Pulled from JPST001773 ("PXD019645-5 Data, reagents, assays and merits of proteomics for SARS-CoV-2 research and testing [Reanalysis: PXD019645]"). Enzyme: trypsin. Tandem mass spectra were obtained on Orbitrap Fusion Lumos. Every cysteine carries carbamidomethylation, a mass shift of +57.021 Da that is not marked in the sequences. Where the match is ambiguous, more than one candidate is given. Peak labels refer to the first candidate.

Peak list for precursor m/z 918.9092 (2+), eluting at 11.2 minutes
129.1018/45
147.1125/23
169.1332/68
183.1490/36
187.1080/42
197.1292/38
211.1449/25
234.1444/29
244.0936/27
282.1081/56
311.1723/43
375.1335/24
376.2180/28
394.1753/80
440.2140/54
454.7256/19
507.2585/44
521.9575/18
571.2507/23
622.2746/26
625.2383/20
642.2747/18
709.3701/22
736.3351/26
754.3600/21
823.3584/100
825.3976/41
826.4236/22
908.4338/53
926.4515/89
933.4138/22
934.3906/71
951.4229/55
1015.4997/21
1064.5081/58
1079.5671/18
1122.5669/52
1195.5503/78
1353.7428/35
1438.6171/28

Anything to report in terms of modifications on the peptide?
Modifications to report: none.

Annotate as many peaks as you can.
y1 = 147.1125, y2 = 234.1444, y3 = 394.1753, y4 = 507.2585, y5 = 622.2746, y6 = 736.3351, y7 = 823.3584, y8 = 951.4229, y9 = 1064.5081, y10 = 1195.5503, b6 = 642.2747, y1-H2O = 129.1018, y8-H2O = 933.4138, y8-NH3 = 934.3906, b3-H2O = 282.1081, b6-NH3 = 625.2383, PL-CO internal = 183.1490, PL internal = 211.1449, PLND internal = 440.2140, PLNDM internal = 571.2507

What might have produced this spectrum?
DSPLNDMIQSNDLCSK [very high]

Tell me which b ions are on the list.
b6.